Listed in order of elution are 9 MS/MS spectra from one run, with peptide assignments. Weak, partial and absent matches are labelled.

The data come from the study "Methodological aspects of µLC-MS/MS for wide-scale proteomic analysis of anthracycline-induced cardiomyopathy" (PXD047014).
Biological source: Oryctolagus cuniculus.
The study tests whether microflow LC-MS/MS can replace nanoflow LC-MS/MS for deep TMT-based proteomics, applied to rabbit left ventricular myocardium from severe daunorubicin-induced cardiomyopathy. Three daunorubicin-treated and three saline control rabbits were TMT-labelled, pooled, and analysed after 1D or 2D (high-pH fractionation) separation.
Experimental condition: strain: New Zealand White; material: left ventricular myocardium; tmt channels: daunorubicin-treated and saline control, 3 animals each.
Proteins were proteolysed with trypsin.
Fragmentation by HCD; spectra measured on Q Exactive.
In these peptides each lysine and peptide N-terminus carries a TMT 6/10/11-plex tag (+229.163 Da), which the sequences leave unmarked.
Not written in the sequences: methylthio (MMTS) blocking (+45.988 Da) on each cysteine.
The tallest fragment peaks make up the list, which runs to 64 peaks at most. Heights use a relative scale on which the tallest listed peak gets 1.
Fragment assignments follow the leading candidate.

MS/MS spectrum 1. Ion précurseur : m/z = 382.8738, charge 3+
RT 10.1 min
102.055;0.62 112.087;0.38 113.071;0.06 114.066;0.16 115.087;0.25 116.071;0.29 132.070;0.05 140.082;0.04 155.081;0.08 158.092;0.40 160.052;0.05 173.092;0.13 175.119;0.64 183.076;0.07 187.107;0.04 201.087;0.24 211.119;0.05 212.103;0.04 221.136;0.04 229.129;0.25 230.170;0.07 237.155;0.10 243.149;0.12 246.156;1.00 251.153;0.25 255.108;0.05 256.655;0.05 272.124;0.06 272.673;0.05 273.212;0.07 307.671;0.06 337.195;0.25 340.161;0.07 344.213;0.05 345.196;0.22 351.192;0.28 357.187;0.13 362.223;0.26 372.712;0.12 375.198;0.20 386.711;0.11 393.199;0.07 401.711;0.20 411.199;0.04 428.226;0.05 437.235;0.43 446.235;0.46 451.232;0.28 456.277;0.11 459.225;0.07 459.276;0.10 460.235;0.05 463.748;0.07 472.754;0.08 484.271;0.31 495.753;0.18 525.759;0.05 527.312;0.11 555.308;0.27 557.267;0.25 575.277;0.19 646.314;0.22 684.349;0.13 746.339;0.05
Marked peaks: 175.12 (y(1) +R), 246.16 (y(2) +A), 375.20 (y(3) +E), 446.24 (y(4) +A), 575.28 (y(5) +E), 646.31 (y(6) +A), 401.71 (y(7)^2 +R), 345.20 (b(1) +D), 251.15 (b(2)^2 +R), 351.19 (b(4)^2 +AE), 386.71 (b(5)^2 +A), 451.23 (b(6)^2 +E), 158.09 (y(1)-17), 229.13 (y(2)-17), 357.19 (y(3)-18), 428.23 (y(4)-18), 557.27 (y(5)-18), 393.20 (y(7)-17^2), 484.27 (b(2)-17), 555.31 (b(3)-17), 684.35 (b(4)-17), 173.09 (internal AE-28), 183.08 (internal AE-18), 201.09 (internal AE), 272.12 (internal AEA), 102.06 (E immonium), 112.09 (R-17 immonium), 230.17 (whole tag)
First choice: DRAEAEAR [very strong]
Calculated monoisotopic mass: 1145.5992 Da; Matched intensity: 67%; Cleavages seen: 7 of 7; Precursor neutral mass: 1145.600 Da; Residues the ladder does not order: none

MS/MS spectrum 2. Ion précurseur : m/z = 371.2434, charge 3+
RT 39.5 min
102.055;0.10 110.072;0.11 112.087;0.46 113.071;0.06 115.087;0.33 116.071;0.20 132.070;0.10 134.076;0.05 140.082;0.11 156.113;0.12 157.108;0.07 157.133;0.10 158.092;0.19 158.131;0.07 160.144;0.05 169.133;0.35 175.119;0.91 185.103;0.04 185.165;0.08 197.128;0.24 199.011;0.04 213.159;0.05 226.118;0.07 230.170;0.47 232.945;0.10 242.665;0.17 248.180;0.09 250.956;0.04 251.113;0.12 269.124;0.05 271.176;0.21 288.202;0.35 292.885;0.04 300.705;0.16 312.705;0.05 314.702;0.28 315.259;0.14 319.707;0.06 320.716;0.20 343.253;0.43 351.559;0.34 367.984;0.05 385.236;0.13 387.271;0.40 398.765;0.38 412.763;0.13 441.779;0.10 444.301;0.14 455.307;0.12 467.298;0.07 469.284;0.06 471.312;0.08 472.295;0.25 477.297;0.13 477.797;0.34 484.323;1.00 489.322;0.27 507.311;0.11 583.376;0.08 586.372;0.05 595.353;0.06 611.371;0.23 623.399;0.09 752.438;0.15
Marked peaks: 175.12 (y(1) +R), 288.20 (y(2) +I), 387.27 (y(3) +V), 484.32 (y(4) +P), 242.67 (y(4)^2), 320.72 (y(5)^2 +R), 385.24 (y(6)^2 +E), 343.25 (b(1) +L), 472.30 (b(2) +E), 314.70 (b(3)^2 +R), 412.76 (b(5)^2 +PV), 157.11 (y(1)-18), 158.09 (y(1)-17), 271.18 (y(2)-17), 467.30 (y(4)-17), 623.40 (y(5)-17), 752.44 (y(6)-17), 611.37 (b(3)-17), 315.26 (a(1)), 444.30 (a(2)), 169.13 (internal PV-28), 185.17 (internal VI-28), 197.13 (internal PV), 213.16 (internal VI), 102.06 (E immonium), 112.09 (R-17 immonium), 230.17 (whole tag)
First choice: LERPVIR [very strong]
Calculated monoisotopic mass: 1110.7076 Da; Matched intensity: 63%; Cleavages seen: 6 of 6; Source protein: Amine oxidase (MAOB, A0A5F9CSX3); Protein's organism: Oryctolagus cuniculus; Precursor neutral mass: 1110.708 Da; Residues the ladder does not order: none

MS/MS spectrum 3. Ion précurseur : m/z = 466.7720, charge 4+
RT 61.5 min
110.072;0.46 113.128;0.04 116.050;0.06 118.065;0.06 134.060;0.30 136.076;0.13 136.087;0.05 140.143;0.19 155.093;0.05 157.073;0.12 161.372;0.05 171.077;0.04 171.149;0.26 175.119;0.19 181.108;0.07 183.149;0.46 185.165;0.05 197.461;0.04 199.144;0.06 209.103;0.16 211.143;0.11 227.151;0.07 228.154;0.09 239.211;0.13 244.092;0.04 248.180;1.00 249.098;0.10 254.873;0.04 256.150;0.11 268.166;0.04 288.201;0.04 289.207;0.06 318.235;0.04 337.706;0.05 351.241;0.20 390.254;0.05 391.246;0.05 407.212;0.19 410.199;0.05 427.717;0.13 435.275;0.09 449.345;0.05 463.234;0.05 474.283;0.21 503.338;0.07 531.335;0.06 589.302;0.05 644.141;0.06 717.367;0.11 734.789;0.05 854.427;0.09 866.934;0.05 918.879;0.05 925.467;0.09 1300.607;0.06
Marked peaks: 175.12 (y(1) +R), 288.20 (y(2) +L), 474.28 (y(3) +W), 589.30 (y(4) +D), 717.37 (y(5) +Q), 854.43 (y(6) +H), 427.72 (y(6)^2), 925.47 (y(7) +A), 463.23 (y(7)^2), 110.07 (H immonium)
First choice: VVSTLPIAHQDWLR [very strong]
Calculated monoisotopic mass: 1863.0570 Da; Matched intensity: 22%; Cleavages seen: 7 of 13; Source protein: Immunoglobulin heavy constant mu (IGHM, G1THZ6); Protein's organism: Oryctolagus cuniculus; Precursor neutral mass: 1863.059 Da; Residues the ladder does not order: V1-I7

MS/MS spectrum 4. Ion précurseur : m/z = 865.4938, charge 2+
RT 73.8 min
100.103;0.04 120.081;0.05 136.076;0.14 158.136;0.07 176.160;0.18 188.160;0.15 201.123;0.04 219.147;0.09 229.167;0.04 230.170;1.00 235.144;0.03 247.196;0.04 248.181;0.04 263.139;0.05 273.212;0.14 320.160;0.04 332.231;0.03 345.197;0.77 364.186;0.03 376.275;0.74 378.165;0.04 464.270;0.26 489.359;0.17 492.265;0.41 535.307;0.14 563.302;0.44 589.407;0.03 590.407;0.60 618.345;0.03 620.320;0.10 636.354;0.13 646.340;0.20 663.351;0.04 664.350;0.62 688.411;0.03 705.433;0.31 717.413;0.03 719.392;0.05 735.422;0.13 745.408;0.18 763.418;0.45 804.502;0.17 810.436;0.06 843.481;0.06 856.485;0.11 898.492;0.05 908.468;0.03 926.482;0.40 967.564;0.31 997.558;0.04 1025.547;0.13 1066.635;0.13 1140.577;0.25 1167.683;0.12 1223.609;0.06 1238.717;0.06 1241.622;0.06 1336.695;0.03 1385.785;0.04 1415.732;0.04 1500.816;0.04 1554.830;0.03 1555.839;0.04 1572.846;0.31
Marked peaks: 376.28 (y(1) +K), 489.36 (y(2) +I), 590.41 (y(3) +T), 705.43 (y(4) +D), 804.50 (y(5) +V), 967.56 (y(6) +Y), 1066.64 (y(7) +V), 1167.68 (y(8) +T), 1238.72 (y(9) +A), 1385.79 (y(10) +F), 345.20 (b(1) +D), 492.27 (b(2) +F), 563.30 (b(3) +A), 664.35 (b(4) +T), 763.42 (b(5) +V), 926.48 (b(6) +Y), 1025.55 (b(7) +V), 1140.58 (b(8) +D), 1241.62 (b(9) +T), 688.41 (y(4)-17), 646.34 (b(4)-18), 745.41 (b(5)-18), 908.47 (b(6)-18), 1223.61 (b(9)-18), 1336.70 (b(10)-18), 464.27 (a(2)), 535.31 (a(3)), 636.35 (a(4)), 735.42 (a(5)), 898.49 (a(6)), 997.56 (a(7)), 856.49 (parent-18^2), 201.12 (internal TV), 235.14 (internal VY-28), 263.14 (internal VY), 320.16 (internal FAT), 364.19 (internal TVY), 378.17 (internal YVD), 120.08 (F immonium), 136.08 (Y immonium), 230.17 (whole tag)
First choice: DFATVYVDTIK [very strong]
Calculated monoisotopic mass: 1728.9704 Da; Matched intensity: 84%; Cleavages seen: 10 of 10; Source protein: Apolipoprotein A-I (APOA1, G1SZV5); Protein's organism: Oryctolagus cuniculus; Precursor neutral mass: 1728.973 Da; Residues the ladder does not order: none

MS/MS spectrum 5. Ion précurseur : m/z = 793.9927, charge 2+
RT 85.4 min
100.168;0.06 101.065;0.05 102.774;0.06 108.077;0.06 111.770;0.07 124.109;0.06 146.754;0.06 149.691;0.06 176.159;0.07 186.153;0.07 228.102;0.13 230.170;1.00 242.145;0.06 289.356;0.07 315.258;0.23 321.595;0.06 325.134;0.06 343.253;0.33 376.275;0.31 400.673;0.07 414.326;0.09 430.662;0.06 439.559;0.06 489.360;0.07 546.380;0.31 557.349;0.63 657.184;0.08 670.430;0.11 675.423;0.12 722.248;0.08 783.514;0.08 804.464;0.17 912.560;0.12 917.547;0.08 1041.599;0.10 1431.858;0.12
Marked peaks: 376.28 (y(1) +K), 489.36 (y(2) +L), 546.38 (y(3) +G), 675.42 (y(4) +E), 804.46 (y(5) +E), 917.55 (y(6) +L), 343.25 (b(1) +L), 557.35 (b(3) +VD), 670.43 (b(4) +L), 783.51 (b(5) +L), 912.56 (b(6) +E), 1041.60 (b(7) +E), 315.26 (a(1)), 414.33 (a(2)), 230.17 (whole tag)
First choice: LVDLLEEGLK [very strong]
Calculated monoisotopic mass: 1585.9697 Da; Matched intensity: 72%; Cleavages seen: 8 of 9; Source protein: Arginine--tRNA ligase, cytoplasmic (RARS1, G1TA11); Protein's organism: Oryctolagus cuniculus; Precursor neutral mass: 1585.971 Da; Residues the ladder does not order: V2-D3

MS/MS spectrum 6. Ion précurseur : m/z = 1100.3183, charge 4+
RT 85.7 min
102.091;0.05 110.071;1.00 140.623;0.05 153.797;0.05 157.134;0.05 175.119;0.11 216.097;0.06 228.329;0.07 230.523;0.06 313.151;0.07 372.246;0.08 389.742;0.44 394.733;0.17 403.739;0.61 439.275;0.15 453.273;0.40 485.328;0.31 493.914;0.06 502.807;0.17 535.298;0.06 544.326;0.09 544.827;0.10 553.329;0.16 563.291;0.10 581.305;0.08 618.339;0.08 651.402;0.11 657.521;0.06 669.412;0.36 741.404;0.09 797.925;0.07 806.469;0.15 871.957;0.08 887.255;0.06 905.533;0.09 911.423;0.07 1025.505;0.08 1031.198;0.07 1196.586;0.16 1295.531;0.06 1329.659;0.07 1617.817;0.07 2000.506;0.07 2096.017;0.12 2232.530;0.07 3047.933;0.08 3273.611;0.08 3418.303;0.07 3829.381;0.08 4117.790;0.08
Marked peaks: 175.12 (y(1) +R), 581.31 (y(5)), 911.42 (y(8) +NSE), 1196.59 (y(11) +TAL), 372.25 (b(2) +AA), 485.33 (b(3) +L), 669.41 (b(5) +PS), 806.47 (b(6) +H), 403.74 (b(6)^2), 905.53 (b(7) +V), 453.27 (b(7)^2), 502.81 (b(8)^2 +V), 553.33 (b(9)^2 +T), 797.93 (b(13)^2), 563.29 (y(5)-18), 651.40 (b(5)-18), 394.73 (b(6)-18^2), 544.33 (b(9)-18^2), 216.10 (internal TN), 313.15 (internal PTN), 110.07 (H immonium), 544.83 (b(9)-18^2 iso1)
First choice: AALPSHVVTM[Oxidation]LDNFPTNLHPMSQLSAAITALNSESTFAR [moderate]; AALPSHVVTMLDNFPTNLHPM[Oxidation]SQLSAAITALNSESTFAR [very weak]
These differ only in where the modification sits.
Source protein: Citrate synthase (CS, A0A5F9DU85); Protein's organism: Oryctolagus cuniculus; Precursor neutral mass: 4397.244 Da

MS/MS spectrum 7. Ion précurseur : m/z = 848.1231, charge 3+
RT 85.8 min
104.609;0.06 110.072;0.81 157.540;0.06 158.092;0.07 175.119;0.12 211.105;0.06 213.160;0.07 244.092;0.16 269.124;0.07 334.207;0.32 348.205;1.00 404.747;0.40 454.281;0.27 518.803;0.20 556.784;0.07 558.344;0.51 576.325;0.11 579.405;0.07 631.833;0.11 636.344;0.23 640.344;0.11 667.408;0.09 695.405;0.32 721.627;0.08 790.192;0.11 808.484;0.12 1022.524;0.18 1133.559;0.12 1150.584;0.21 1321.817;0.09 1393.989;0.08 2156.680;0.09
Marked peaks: 175.12 (y(1) +R), 636.34 (y(5)), 1022.52 (y(9)), 1150.58 (y(10) +Q), 558.34 (b(3) +QSL), 695.41 (b(4) +H), 348.21 (b(4)^2), 808.48 (b(5) +L), 404.75 (b(5)^2), 454.28 (b(6)^2 +V), 518.80 (b(7)^2 +E), 640.34 (b(9)^2 +NE), 158.09 (y(1)-17), 1133.56 (y(10)-17), 631.83 (b(9)-17^2), 667.41 (a(4)), 213.16 (internal LV), 244.09 (internal EN), 110.07 (H immonium)
First choice: QSLHLVENEIQASIDQVFSR [very strong]
Calculated monoisotopic mass: 2541.3390 Da; Matched intensity: 80%; Cleavages seen: 10 of 19; Source protein: Golgi SNAP receptor complex member 2 (GOSR2, A0A5F9CHY1); Protein's organism: Oryctolagus cuniculus; Precursor neutral mass: 2541.347 Da; Residues the ladder does not order: Q1-L3, N8-E9, A12-D15, Q16-S19

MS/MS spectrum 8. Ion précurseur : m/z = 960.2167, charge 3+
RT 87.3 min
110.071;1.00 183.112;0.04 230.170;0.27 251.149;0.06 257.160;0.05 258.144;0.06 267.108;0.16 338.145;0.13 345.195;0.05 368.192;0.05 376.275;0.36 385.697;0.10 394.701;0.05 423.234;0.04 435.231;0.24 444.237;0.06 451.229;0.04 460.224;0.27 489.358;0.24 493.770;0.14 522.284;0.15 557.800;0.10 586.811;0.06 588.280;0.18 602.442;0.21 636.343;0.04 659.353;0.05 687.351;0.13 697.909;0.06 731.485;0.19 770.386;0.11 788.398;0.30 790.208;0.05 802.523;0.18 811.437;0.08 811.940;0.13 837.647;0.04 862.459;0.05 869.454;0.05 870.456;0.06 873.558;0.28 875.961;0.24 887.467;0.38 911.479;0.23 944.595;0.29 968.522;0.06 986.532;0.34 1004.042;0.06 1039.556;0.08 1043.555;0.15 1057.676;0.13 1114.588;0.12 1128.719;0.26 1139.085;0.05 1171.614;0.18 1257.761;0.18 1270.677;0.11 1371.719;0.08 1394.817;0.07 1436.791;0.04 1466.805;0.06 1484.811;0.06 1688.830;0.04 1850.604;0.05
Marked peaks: 376.28 (y(1) +K), 489.36 (y(2) +L), 602.44 (y(3) +L), 731.49 (y(4) +E), 802.52 (y(5) +A), 873.56 (y(6) +A), 944.60 (y(7) +A), 1057.68 (y(8) +L), 1128.72 (y(9) +A), 1257.76 (y(10) +E), 1394.82 (y(11) +H), 697.91 (y(11)^2), 345.20 (b(1) +D), 460.22 (b(2) +D), 588.28 (b(3) +Q), 687.35 (b(4) +V), 788.40 (b(5) +T), 887.47 (b(6) +V), 986.53 (b(7) +V), 1043.56 (b(8) +G), 1114.59 (b(9) +A), 1171.61 (b(10) +G), 1270.68 (b(11) +V), 1371.72 (b(12) +T), 1484.81 (b(13) +L), 811.44 (b(14)^2 +H), 875.96 (b(15)^2 +E), 911.48 (b(16)^2 +A), 1139.09 (b(21)^2), 770.39 (b(5)-18), 869.45 (b(6)-18), 968.52 (b(7)-18), 1466.81 (b(13)-18), 659.35 (a(4)), 251.15 (internal LH), 258.14 (internal GVT), 267.11 (internal HE), 338.15 (internal HEA), 451.23 (internal LHEA), 110.07 (H immonium), 230.17 (whole tag), 811.94 (b(14)^2 iso1)
First choice: DDQVTVVGAGVTLHEALAAAELLK [very strong]
Calculated monoisotopic mass: 2877.6217 Da; Matched intensity: 83%; Cleavages seen: 23 of 23; Source protein: Transketolase (TKT, G1TAH7); Protein's organism: Oryctolagus cuniculus; Precursor neutral mass: 2877.628 Da; Residues the ladder does not order: none

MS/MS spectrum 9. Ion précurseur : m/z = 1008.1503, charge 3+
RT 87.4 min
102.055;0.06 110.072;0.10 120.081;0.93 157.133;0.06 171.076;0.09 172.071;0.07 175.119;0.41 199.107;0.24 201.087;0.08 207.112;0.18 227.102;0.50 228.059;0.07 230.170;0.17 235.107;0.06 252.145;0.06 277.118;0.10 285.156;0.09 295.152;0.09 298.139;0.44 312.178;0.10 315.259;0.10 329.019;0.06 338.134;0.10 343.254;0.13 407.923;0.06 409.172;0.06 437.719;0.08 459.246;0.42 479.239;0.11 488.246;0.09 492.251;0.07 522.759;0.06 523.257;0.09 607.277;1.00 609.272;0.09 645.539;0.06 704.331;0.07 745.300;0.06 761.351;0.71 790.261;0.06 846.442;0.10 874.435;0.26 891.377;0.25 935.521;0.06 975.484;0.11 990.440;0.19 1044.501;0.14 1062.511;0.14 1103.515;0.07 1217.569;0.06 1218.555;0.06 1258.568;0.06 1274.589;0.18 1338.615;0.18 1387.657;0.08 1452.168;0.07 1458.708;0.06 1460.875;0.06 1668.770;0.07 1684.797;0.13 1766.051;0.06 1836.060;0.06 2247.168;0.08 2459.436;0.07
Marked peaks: 175.12 (y(1) +R), 312.18 (y(2) +H), 459.25 (y(3) +F), 891.38 (y(7)), 990.44 (y(8) +V), 1217.57 (y(10) +NL), 1274.59 (y(11) +G), 1458.71 (y(13) +AL), 343.25 (b(1) +I), 492.25 (b(2) +C), 607.28 (b(3) +D), 704.33 (b(4) +P), 761.35 (b(5) +G), 874.44 (b(6) +L), 975.48 (b(7) +T), 295.15 (y(2)-17), 745.30 (y(6)-17), 315.26 (a(1)), 846.44 (a(6)), 172.07 (internal GN), 201.09 (internal EA), 277.12 (internal FE), 285.16 (internal LGN), 102.06 (E immonium), 110.07 (H immonium), 120.08 (F immonium), 230.17 (whole tag)
First choice: ICDPGLTAFEP[Oxidation]EALGNLVEGMDFHR [strong]
Calculated monoisotopic mass: 3021.4237 Da; Matched intensity: 60%; Cleavages seen: 15 of 24; Source protein: Calcium/calmodulin-dependent protein kinase type II subunit delta (CAMK2D, O77708); Protein's organism: Oryctolagus cuniculus; Precursor neutral mass: 3021.429 Da; Residues the ladder does not order: A8-E12, A13-L14, N16-L17, E19-D22